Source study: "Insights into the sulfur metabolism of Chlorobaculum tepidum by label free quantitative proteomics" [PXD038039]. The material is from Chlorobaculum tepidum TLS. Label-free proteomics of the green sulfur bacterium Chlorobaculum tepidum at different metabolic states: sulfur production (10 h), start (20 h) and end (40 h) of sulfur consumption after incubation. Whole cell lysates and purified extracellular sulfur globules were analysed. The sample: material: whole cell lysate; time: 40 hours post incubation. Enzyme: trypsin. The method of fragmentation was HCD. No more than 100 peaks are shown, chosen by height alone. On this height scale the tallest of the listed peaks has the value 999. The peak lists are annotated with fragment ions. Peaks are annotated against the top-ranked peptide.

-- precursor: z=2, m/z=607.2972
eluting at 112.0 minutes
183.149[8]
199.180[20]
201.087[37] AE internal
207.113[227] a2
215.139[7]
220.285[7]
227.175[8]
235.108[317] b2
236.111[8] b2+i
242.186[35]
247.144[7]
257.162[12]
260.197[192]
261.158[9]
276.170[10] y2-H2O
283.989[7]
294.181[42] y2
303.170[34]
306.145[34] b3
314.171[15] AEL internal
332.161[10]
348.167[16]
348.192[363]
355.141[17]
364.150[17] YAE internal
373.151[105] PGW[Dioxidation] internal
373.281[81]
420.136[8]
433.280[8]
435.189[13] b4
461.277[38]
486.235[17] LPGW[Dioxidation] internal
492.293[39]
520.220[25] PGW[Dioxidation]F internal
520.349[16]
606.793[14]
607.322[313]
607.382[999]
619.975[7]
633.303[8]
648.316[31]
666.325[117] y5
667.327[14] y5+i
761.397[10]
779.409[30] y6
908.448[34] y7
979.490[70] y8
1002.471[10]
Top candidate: AYAELPGW[Dioxidation]FK (very likely)
Precursor error: -1.4 ppm; Matched intensity: 33%; Source protein: Sodium:solute symporter family protein (CT1806, Q8KBI1); Residues: 313-322; Neutral mass: 1212.580 Da